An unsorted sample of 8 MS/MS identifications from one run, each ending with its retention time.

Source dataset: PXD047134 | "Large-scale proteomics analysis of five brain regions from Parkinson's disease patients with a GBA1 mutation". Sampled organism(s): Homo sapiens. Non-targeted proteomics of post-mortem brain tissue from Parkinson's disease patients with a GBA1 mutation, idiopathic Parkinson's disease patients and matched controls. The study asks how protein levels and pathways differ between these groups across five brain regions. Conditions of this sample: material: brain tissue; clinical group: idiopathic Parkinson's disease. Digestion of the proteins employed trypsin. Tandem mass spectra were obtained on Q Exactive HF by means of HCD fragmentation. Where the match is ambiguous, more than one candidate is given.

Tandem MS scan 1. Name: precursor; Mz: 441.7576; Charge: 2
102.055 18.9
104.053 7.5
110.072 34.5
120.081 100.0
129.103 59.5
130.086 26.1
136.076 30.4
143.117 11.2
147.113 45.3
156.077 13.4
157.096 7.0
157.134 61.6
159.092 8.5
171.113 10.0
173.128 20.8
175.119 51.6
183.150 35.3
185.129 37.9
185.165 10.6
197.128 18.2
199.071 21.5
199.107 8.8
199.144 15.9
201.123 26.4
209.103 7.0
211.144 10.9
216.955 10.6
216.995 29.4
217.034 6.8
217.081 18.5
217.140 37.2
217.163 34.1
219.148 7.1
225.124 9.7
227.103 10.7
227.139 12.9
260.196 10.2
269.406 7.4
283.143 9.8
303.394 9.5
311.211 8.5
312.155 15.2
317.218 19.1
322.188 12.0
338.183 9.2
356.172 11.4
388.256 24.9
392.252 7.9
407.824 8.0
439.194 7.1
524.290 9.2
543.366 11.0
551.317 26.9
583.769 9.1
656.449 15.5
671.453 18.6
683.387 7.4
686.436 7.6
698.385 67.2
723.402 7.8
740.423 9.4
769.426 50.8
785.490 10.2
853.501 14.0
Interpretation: IAFYAGLK
Estimated confidence: 99%
Not ruled out: none
Matched peaks: 120.081 = immonium F, 698.385 = y6+, 157.134 = a2+, 129.103 = y1-H2O+, 769.426 = y7+, 147.113 = y1+, 185.129 = b2+, 136.076 = immonium Y, 551.317 = y5+, 130.086 = y1-NH3+, 388.256 = y4+, 317.218 = y3+, 260.196 = y2+, 439.194 = int(FYAG)
Retention time: 102.6 min

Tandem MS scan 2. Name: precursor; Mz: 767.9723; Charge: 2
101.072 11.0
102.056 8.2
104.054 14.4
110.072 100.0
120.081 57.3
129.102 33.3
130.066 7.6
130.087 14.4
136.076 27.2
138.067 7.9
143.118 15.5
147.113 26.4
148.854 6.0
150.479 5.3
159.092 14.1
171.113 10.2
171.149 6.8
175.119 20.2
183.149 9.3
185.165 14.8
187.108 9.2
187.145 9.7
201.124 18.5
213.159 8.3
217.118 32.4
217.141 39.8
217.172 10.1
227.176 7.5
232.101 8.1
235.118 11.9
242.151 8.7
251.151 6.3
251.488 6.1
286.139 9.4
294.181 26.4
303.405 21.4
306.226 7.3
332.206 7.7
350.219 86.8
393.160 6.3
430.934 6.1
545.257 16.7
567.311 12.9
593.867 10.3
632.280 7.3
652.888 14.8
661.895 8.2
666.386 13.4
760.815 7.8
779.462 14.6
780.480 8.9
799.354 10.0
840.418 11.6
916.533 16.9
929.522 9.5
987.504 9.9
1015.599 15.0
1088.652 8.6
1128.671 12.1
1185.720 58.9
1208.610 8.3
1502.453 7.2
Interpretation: VLHPLEGAVVIIFK
Estimated confidence: 99%
Not ruled out: none
Matched peaks: 110.072 = immonium H, 350.219 = b3+, 1185.720 = y11+, 120.081 = immonium F, 129.102 = y1-H2O+, 294.181 = y2+, 147.113 = y1+, 916.533 = b9+, 143.118 = int(AV-CO), 1015.599 = b10+, 185.165 = a2+, 652.888 = y12-H2O++, 130.087 = y1-NH3+, 567.311 = int(PLEGAV), 1128.671 = b11+, 235.118 = int(HP), 171.113 = int(AV), 1088.652 = y10+, 213.159 = b2+, 102.056 = immonium E, 661.895 = y12++, 332.206 = b3-H2O+, 227.176 = int(II), 251.151 = int(LH)
Retention time: 158.0 min

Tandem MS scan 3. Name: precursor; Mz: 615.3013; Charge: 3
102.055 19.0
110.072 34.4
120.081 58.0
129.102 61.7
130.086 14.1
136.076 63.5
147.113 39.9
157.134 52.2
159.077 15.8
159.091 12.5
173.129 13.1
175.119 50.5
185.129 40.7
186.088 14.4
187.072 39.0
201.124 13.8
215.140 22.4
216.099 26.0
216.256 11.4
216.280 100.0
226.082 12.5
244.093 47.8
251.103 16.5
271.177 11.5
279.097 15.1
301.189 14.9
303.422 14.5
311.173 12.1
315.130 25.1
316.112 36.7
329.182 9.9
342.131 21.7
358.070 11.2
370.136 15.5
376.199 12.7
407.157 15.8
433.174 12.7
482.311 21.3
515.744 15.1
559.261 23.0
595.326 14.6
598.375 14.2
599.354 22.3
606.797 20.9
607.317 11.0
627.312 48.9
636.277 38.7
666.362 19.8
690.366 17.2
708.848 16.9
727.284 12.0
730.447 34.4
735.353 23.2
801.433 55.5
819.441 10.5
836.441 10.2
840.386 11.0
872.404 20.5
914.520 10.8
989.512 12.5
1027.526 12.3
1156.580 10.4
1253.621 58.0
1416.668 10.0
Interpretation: IANEYPEDFVNYNKK
Estimated confidence: 99%
Not ruled out: none
Matched peaks: 136.076 = immonium Y, 129.102 = y1-H2O+, 1253.621 = y10+, 120.081 = immonium F, 157.134 = a2+, 627.312 = y10++, 185.129 = b2+, 147.113 = y1+, 315.130 = int(ANE), 342.131 = int(PED), 666.362 = y5+, 102.055 = immonium E, 708.848 = y11++, 407.157 = int(NEY), 130.086 = y1-NH3+, 1027.526 = y8+, 271.177 = a3+, 840.386 = b14-H2O++, 1156.580 = y9+, 1416.668 = y11+
Retention time: 92.5 min

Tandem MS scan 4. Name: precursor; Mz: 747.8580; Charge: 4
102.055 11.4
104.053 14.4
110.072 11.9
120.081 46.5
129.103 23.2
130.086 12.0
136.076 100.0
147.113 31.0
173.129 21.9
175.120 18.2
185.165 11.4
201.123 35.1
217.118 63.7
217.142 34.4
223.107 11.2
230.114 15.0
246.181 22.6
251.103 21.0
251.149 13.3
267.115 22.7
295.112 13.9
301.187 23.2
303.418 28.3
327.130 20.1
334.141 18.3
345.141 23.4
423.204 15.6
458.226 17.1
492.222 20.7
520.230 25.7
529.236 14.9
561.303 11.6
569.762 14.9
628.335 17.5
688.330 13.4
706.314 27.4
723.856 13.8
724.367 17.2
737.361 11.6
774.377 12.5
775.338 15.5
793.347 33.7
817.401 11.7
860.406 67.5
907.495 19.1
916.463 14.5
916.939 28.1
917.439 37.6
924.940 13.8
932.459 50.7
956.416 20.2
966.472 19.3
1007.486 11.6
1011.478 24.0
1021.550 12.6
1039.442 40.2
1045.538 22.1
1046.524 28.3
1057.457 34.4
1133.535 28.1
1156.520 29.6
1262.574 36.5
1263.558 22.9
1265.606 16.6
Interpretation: DRFTGESYTVLGDTAIESGQHYWEVK
Estimated confidence: 99%
Not ruled out: none
Matched peaks: 136.076 = immonium Y, 860.406 = y15++, 120.081 = immonium F, 1039.442 = b9-H2O+, 917.439 = y16++ iso1, 1262.574 = y10+, 201.123 = int(TV), 1057.457 = b9+, 793.347 = b7+, 147.113 = y1+, 1156.520 = b10+, 1046.524 = y8+, 1133.535 = y9+, 916.939 = y16++, 706.314 = b6+, 520.230 = b9-H2O++, 345.141 = b6-NH3++, 129.103 = y1-H2O+, 246.181 = y2+, 173.129 = int(TV-CO), 251.103 = int(SY), 956.416 = b8+, 966.472 = y17++, 724.367 = y5+, 775.338 = b7-H2O+, 529.236 = b9++, 569.762 = b10-H2O++, 723.856 = y12++, 688.330 = y11++, 774.377 = y13++, 130.086 = y1-NH3+, 110.072 = immonium H, 561.303 = y4+, 102.055 = immonium E, 223.107 = int(SY-CO)
Retention time: 144.1 min

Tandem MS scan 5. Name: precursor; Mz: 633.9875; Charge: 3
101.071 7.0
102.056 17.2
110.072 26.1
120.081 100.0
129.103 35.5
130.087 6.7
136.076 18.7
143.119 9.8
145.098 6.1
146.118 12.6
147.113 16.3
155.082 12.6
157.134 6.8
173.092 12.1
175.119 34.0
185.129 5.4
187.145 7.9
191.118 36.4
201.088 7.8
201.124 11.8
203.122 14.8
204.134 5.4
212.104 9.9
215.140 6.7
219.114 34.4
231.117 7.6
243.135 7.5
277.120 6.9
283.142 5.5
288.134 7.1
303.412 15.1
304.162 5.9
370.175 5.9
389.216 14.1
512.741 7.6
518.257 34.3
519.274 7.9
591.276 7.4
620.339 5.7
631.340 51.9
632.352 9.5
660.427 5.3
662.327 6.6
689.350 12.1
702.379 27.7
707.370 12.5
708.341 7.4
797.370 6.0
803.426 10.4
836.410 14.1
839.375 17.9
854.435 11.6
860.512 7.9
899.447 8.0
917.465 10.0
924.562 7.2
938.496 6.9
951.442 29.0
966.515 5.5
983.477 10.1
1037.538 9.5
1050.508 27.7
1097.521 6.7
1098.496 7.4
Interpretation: KYGGITSFENTAIEVDR
Estimated confidence: 99%
Not ruled out: none
Matched peaks: 120.081 = immonium F, 631.340 = y5+, 518.257 = y4+, 175.119 = y1+, 702.379 = y6+, 136.076 = immonium Y, 102.056 = immonium E, 389.216 = y3+, 155.082 = int(TA-H2O), 707.370 = b7+, 173.092 = int(TA), 689.350 = b7-H2O+, 854.435 = b8+, 803.426 = y7+, 983.477 = b9+, 917.465 = y8+, 899.447 = y8-H2O+, 187.145 = int(IT-CO), 243.135 = int(IE), 591.276 = b11-NH3++, 277.120 = int(FE), 157.134 = int(AI-CO), 215.140 = int(IT), 1097.521 = b10+, 145.098 = int(TA-CO), 620.339 = b6+, 185.129 = int(AI)
Retention time: 110.5 min

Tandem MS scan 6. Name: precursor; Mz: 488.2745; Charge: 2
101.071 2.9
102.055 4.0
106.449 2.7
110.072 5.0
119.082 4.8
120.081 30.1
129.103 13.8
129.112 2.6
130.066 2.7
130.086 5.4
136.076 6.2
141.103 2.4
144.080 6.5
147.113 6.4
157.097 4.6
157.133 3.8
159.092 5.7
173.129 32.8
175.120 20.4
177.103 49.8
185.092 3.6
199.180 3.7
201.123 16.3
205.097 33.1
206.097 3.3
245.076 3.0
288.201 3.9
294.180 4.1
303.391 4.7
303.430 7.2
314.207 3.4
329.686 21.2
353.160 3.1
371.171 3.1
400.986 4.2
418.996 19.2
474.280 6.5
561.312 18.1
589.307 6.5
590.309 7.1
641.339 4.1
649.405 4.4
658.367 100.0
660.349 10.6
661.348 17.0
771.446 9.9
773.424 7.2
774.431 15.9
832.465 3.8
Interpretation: GFLPSWLR
Estimated confidence: 99%
Not ruled out: none
Matched peaks: 658.367 = y5+, 177.103 = a2+, 205.097 = b2+, 120.081 = immonium F, 329.686 = y5++, 175.120 = y1+, 561.312 = y4+, 771.446 = y6+, 474.280 = y3+, 159.092 = immonium W, 157.097 = int(PS-CO), 641.339 = y5-NH3+, 288.201 = y2+, 185.092 = int(PS), 353.160 = int(PSW-H2O), 371.171 = int(PSW), 129.112 = immonium R
Retention time: 153.2 min

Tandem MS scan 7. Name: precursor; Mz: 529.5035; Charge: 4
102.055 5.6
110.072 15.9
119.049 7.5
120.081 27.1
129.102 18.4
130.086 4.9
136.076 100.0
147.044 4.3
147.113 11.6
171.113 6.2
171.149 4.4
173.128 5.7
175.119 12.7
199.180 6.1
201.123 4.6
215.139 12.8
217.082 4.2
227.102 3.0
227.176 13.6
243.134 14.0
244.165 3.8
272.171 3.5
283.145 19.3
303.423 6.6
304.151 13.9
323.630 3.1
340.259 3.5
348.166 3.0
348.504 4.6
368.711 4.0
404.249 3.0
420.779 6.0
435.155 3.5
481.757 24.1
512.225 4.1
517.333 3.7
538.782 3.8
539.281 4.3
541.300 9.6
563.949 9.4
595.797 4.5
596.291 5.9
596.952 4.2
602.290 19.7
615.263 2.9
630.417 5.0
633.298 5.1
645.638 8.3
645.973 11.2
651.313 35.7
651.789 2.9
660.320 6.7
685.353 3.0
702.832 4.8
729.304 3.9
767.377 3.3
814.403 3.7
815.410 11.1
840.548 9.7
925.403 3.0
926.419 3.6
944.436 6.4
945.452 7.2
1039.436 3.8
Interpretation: YFDRVDENNPEYLRER
Estimated confidence: 99%
Not ruled out: none
Matched peaks: 136.076 = immonium Y, 651.313 = y15+++, 120.081 = immonium F, 481.757 = y7++, 602.290 = y14+++, 283.145 = a2+, 175.119 = y1+, 563.949 = y13+++, 660.320 = y10++, 102.055 = immonium E, 595.797 = y9++, 539.281 = y8++ iso1, 368.711 = y5++, 538.782 = y8++, 1039.436 = b8+, 767.377 = y12++, 227.102 = int(PE), 925.403 = b7+
Retention time: 78.1 min

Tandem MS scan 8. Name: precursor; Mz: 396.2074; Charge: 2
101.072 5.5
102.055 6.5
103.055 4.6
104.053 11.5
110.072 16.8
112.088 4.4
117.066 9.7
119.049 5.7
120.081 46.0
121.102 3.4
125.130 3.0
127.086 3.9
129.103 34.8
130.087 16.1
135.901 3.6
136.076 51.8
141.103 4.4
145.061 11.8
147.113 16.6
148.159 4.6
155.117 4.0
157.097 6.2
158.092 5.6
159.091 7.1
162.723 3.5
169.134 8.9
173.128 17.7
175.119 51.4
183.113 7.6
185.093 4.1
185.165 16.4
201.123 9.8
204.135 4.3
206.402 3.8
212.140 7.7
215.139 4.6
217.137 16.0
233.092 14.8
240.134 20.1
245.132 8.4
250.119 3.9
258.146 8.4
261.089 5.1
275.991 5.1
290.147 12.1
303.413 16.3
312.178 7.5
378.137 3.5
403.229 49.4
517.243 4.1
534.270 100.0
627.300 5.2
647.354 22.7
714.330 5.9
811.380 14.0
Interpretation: GSIMLDR
Estimated confidence: 98%
Not ruled out: none
Matched peaks: 534.270 = y4+, 175.119 = y1+, 403.229 = y3+, 647.354 = y5+, 240.134 = b3-H2O+, 173.128 = int(SI-CO), 217.137 = int(IM-CO), 290.147 = y2+, 145.061 = b2+, 104.053 = immonium M, 201.123 = int(SI), 117.066 = a2+, 258.146 = b3+, 245.132 = int(IM), 183.113 = int(SI-H2O), 158.092 = y1-NH3+, 112.088 = immonium R-NH3, 517.243 = y4-NH3+
Retention time: 55.7 min